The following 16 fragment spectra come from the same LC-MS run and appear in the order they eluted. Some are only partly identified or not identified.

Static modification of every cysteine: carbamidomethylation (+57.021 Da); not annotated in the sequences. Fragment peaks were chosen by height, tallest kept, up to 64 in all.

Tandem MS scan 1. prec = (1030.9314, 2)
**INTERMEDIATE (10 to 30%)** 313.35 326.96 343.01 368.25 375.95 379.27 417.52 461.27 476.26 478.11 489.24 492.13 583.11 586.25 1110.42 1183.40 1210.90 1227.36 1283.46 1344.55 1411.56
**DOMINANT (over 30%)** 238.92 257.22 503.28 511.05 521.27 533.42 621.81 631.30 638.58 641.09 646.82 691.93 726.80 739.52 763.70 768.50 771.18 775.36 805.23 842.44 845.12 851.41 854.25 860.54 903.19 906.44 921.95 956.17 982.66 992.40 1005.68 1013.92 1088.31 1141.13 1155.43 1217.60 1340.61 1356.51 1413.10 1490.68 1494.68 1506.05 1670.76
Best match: NDLCM[Oxidation]AGQYSEQDGESLK
How sure: 0.99
Calculated monoisotopic mass: 2059.8463 Da | Precursor error: +1.0 ppm | Share of listed intensity explained: 17% | Organism: Danio rerio | Order not shown by the fragments: N1-L3, S10-D13, E15-K18
Matched peaks: 476.26: y4; 533.42: y5; 992.40: y9; 1155.43: y10; 1283.46: y11; 1340.61: y12; 1411.56: y13; 343.01: b3; 503.28: b4; 906.44: b8

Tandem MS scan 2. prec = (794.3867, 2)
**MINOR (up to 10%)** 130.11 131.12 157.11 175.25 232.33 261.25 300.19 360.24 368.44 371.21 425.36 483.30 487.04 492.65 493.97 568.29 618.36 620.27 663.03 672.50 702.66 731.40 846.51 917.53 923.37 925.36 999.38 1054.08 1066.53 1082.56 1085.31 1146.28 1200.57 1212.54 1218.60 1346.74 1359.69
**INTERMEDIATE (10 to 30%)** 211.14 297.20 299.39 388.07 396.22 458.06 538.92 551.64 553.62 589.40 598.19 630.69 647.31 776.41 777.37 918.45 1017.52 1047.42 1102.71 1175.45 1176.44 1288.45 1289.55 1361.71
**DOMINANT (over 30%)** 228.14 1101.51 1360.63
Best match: VQCVPAGPNTFQNR
How sure: 0.65
Other possibilities: VQALEEANNDLENK isolated at M+1, 0.15
The evidence is split between these peptides.
Matched peaks under the best match: 175.25: y1; 1101.51: y10; 551.64: y10++; 1200.57: y11; 1360.63: y12; 228.14: b2; 388.07: b3; 487.04: b4; 923.37: b9; 157.11: y1-H2O; 647.31: y5-H2O; 211.14: b2-NH3; 371.21: b3-NH3; 360.24: a3; 1102.71: y10 isotope; 1361.71: y12 isotope

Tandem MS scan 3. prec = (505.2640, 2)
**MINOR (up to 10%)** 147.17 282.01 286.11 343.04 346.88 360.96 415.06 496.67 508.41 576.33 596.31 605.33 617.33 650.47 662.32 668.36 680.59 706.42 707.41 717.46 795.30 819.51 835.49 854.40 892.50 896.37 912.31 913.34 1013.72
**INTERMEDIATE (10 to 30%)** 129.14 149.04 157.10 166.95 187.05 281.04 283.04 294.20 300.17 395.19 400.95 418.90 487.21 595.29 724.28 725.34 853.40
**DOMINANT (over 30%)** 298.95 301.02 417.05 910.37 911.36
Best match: VGEESLTFK
How sure: 0.99
Calculated monoisotopic mass: 1008.5128 Da | Precursor error: +0.7 ppm | Share of listed intensity explained: 51% | Organism: Danio rerio | Order not shown by the fragments: none
Matched peaks: 147.17: y1; 294.20: y2; 395.19: y3; 508.41: y4; 595.29: y5; 724.28: y6; 853.40: y7; 910.37: y8; 157.10: b2; 286.11: b3; 415.06: b4; 706.42: y6-H2O; 707.41: y6-NH3; 892.50: y8-H2O; 129.14: a2 or y1-H2O; 596.31: y5 isotope; 725.34: y6 isotope; 854.40: y7 isotope; 911.36: y8 isotope

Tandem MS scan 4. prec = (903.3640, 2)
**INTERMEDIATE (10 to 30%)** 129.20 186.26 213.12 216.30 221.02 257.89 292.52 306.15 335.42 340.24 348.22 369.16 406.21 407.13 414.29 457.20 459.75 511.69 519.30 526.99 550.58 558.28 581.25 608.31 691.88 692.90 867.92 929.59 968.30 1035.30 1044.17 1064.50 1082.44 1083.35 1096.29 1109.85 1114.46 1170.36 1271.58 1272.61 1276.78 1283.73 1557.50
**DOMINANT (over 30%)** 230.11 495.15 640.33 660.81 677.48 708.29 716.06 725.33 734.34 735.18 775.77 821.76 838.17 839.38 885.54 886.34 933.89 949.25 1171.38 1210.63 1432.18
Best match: TFGTQTSNDDMICCR
How sure: 0.90
Calculated monoisotopic mass: 1804.7179 Da | Precursor error: -2.4 ppm | Share of listed intensity explained: 14% | Organism: Danio rerio | Order not shown by the fragments: T1-F2, T4-Q5, N8-M11, C13-R15
Matched peaks: 495.15: y3; 608.31: y4; 1083.35: y8; 1170.36: y9; 1271.58: y10; 1557.50: y13; 306.15: b3; 221.02: a2; 1272.61: y10 isotope

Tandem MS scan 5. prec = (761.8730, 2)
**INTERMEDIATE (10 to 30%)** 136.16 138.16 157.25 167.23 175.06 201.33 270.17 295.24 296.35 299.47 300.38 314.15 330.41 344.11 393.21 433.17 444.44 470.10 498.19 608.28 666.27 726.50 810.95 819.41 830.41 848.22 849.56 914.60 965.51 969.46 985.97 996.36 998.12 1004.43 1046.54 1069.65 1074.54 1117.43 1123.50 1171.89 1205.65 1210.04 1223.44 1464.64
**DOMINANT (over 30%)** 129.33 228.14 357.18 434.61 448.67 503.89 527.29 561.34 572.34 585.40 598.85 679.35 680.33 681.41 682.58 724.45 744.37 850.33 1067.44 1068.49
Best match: not identified

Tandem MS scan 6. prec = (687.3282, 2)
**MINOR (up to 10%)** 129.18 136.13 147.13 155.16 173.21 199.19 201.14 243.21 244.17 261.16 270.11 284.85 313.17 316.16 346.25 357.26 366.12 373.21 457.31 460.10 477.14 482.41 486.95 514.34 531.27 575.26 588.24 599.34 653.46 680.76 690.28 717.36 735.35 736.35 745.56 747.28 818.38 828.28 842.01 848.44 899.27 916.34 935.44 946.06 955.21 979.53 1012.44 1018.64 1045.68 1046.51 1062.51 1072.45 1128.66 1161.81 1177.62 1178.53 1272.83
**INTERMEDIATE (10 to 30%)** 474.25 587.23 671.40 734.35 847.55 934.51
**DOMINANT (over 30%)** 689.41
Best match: unassigned

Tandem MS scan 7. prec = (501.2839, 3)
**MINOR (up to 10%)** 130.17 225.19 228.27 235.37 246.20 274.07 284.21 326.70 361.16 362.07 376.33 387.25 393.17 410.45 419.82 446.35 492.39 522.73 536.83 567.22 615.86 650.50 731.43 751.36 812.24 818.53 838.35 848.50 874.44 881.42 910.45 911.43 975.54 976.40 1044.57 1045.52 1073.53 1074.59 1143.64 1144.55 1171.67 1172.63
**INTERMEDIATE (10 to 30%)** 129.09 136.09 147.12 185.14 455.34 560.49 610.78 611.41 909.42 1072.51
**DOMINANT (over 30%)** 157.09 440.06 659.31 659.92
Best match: ALPTDRPLASAYVK
How sure: 0.99
Calculated monoisotopic mass: 1500.8300 Da | Precursor error: -0.1 ppm | Share of listed intensity explained: 56% | Organism: Danio rerio | Order not shown by the fragments: A1-L2, D5-R6, P7-A9, S10-Y12
Matched peaks: 147.12: y1; 246.20: y2; 567.22: y5; 848.50: y8; 560.49: y10++; 610.78: y11++; 659.31: y12++; 440.06: y12+++; 185.14: b2; 129.09: y1-H2O; 650.50: y12-H2O++; 157.09: a2; 136.09: immonium Y

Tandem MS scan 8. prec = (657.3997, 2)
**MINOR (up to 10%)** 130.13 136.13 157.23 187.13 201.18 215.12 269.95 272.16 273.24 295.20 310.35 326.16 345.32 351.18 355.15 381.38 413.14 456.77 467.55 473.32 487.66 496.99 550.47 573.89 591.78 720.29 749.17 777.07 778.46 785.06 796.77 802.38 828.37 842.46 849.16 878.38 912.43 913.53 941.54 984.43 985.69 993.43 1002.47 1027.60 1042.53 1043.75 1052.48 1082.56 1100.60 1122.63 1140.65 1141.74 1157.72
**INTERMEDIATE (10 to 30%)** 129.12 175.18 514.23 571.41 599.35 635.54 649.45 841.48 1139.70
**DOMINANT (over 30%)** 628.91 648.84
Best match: unidentified

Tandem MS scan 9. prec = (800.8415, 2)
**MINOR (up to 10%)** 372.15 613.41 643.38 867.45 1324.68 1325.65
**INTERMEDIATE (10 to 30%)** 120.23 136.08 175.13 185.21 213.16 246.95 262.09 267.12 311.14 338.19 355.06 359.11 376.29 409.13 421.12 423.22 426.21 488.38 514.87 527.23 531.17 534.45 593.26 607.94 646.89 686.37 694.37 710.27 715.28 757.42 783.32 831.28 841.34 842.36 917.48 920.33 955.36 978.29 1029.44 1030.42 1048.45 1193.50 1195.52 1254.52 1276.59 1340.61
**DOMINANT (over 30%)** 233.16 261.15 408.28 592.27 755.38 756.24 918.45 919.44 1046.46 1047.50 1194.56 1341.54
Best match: MEFFQYYSESNR
How sure: 0.99
Calculated monoisotopic mass: 1599.6664 Da | Precursor error: +1.3 ppm | Share of listed intensity explained: 46% | Organism: Danio rerio | Order not shown by the fragments: M1-E2, S8-E9, S10-N11
Matched peaks: 175.13: y1; 376.29: y3; 592.27: y5; 755.38: y6; 918.45: y7; 1046.46: y8; 1193.50: y9; 1340.61: y10; 261.15: b2; 408.28: b3; 1029.44: y8-NH3; 233.16: a2; 527.23: a4; 120.23: immonium F; 136.08: immonium Y; 409.13: b3 isotope; 593.26: y5 isotope; 919.44: y7 isotope

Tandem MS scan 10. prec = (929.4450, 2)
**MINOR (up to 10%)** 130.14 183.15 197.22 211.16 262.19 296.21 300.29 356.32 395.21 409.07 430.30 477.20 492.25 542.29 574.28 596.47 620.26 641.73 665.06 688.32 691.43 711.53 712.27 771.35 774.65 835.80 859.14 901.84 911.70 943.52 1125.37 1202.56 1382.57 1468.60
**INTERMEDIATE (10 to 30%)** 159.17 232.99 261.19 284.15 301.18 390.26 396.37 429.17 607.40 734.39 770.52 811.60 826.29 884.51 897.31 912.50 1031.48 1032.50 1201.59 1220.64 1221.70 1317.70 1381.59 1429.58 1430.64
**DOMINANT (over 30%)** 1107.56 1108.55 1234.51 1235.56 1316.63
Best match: FDNTCLPLASTTQFSR
How sure: 0.90
Calculated monoisotopic mass: 1856.8727 Da | Precursor error: +1.5 ppm | Share of listed intensity explained: 25% | Organism: Danio rerio | Order not shown by the fragments: F1-C5, P7-L8, S10-Q13, F14-R16
Matched peaks: 409.07: y3; 826.29: y7; 897.31: y8; 1107.56: y10; 1220.64: y11; 1032.50: b9; 734.39: b6-NH3; 943.52: b8-H2O; 620.26: y5-H2O or b5-H2O; 1108.55: y10 isotope; 1221.70: y11 isotope

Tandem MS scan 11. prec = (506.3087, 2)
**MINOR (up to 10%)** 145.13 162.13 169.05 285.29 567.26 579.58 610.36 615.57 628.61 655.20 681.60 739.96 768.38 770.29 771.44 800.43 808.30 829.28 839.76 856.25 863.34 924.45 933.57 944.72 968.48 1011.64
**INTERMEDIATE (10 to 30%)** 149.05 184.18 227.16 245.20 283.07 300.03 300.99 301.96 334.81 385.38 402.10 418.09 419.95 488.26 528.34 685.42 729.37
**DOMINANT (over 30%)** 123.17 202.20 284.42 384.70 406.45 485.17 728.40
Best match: unassigned

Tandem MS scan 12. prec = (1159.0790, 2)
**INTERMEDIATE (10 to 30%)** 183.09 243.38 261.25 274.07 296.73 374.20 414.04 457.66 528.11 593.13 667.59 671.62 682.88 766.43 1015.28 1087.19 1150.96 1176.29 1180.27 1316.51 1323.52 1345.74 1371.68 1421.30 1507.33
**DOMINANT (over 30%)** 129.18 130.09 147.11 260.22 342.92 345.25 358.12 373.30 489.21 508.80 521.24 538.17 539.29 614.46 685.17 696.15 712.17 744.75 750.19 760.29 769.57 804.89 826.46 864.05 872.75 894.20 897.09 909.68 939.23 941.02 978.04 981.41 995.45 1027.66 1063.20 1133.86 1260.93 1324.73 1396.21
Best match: FLIYAGNDYQGPGGLVDYINK
How sure: 0.98
Calculated monoisotopic mass: 2316.1426 Da | Precursor error: +0.3 ppm | Share of listed intensity explained: 13% | Organism: Danio rerio | Order not shown by the fragments: F1-N7, Y9-G11, L15-K21
Matched peaks: 864.05: y7; 978.04: y9; 538.17: y10++; 712.17: y13++; 769.57: y14++; 894.20: b8; 1396.21: b13

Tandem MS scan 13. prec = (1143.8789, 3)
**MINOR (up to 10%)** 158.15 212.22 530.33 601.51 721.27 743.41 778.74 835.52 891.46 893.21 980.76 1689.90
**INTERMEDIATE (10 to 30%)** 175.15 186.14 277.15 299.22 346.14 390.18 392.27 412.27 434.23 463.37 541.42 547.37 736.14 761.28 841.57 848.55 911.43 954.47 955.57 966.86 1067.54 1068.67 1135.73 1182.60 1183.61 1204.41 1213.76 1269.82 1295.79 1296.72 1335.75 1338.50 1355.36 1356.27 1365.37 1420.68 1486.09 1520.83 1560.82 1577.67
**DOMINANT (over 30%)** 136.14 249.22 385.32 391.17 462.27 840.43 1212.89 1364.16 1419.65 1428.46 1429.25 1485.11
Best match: YINAIEGMNPNEEEHETYLDINPTTGVPIR
How sure: 0.99
Calculated monoisotopic mass: 3428.6194 Da | Precursor error: -1.3 ppm | Share of listed intensity explained: 57% | Organism: Danio rerio | Order not shown by the fragments: Y1-I2, E6-G7, P10-L19, G26-V27, P28-I29
Matched peaks: 175.15: y1; 385.32: y3; 541.42: y5; 743.41: y7; 840.43: y8; 954.47: y9; 1067.54: y10; 1182.60: y11; 1212.89: y21++; 1269.82: y22++; 1428.46: y25++; 1485.11: y26++; 1577.67: y28++; 277.15: b2; 391.17: b3; 462.27: b4; 761.28: b7; 158.15: y1-NH3; 249.22: a2; 434.23: a4; 1295.79: y12 or b22++; 1419.65: y25-H2O++ or y25-NH3++; 136.14: immonium Y; 392.27: b3 isotope; 463.37: b4 isotope; 841.57: y8 isotope; 1068.67: y10 isotope; 1183.61: y11 isotope

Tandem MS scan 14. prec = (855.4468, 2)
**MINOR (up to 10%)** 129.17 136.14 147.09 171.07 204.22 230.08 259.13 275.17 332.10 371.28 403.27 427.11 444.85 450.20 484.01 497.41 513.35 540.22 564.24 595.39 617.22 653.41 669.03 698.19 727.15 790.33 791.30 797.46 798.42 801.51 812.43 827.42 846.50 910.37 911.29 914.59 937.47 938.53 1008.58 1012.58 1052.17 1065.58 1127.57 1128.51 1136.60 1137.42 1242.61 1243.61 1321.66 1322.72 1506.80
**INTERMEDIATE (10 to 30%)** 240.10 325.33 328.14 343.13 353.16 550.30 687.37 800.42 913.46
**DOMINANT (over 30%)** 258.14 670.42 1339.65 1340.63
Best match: unidentified

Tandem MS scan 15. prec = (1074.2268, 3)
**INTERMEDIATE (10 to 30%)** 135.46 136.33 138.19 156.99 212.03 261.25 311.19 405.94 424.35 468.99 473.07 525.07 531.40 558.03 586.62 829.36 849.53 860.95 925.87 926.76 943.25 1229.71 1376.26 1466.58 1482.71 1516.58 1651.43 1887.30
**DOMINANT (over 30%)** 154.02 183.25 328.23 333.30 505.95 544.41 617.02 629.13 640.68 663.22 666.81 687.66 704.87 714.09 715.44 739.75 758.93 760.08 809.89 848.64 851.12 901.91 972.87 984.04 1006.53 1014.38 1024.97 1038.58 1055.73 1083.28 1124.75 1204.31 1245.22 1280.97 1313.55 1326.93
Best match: unidentified

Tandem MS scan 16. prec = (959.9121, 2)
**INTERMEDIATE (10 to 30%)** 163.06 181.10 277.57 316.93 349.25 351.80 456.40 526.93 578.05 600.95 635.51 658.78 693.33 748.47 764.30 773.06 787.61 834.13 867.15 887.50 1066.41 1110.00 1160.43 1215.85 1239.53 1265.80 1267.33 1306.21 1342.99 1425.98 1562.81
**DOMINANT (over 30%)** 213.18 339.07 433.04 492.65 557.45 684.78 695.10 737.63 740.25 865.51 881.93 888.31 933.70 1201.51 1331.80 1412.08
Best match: not identified

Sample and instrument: Taxonomy: Danio rerio. The study characterises extracellular vesicles (exosomes) in zebrafish using CD63-pHluorin as a marker. EVs from cultured zebrafish fibroblasts were profiled first. Then EVs from dissociated 3 dpf embryos expressing CD63-pHluorin in the yolk syncytial layer were enriched by GFP-trap and compared with a background pull-down from non-expressing control embryos. Embryos dissociated with collagenase I; exosomes isolated from supernatant by ultracentrifugation; GFP-trap enrichment; nanoLC C18 100 min gradient on Orbitrap Fusion, HCD with ion trap MS2. The sample: material: extracellular vesicles. Proteolysis was carried out with trypsin. The mass spectrometer used was LTQ Orbitrap, with HCD as the fragmentation method. Fragments were measured at unit resolution, so match them within 0.5 m/z.